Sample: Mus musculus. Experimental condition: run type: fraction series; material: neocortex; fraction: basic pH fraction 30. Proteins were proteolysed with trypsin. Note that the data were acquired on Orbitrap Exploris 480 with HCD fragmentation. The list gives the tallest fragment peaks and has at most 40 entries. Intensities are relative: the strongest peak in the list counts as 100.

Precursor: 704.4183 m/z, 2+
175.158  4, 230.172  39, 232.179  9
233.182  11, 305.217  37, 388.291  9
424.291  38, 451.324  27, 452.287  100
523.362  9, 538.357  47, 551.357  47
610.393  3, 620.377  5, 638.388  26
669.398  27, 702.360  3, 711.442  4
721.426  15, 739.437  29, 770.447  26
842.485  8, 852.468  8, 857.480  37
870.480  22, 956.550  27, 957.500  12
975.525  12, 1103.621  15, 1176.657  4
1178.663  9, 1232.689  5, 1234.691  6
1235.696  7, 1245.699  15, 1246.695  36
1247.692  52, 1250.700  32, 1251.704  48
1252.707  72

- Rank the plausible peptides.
  [TMTpro]-FVSTMSK[TMTpro]
Match confidence: 0.99

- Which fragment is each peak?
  [(305.217, "cleaved tag"), (424.291, "a1"), (451.324, "y1"), (452.287, "b1"), (523.362, "a2"), (538.357, "y2"), (551.357, "b2"), (610.393, "a3"), (620.377, "b3-H2O"), (638.388, "b3"), (669.398, "y3"), (711.442, "a4"), (721.426, "b4-H2O"), (739.437, "b4"), (770.447, "y4"), (842.485, "a5"), (852.468, "b5-H2O"), (857.480, "y5"), (870.480, "b5"), (956.550, "y6")]

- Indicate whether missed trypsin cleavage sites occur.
  The peptide contains none.

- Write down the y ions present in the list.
  y1, y2, y3, y4, y5 and y6.

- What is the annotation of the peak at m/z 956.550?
  m/z 956.550 is identified as y6, representing the last 6 residues (VSTMSK), charge 1+.

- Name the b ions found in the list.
  b1, b2, b3, b4 and b5.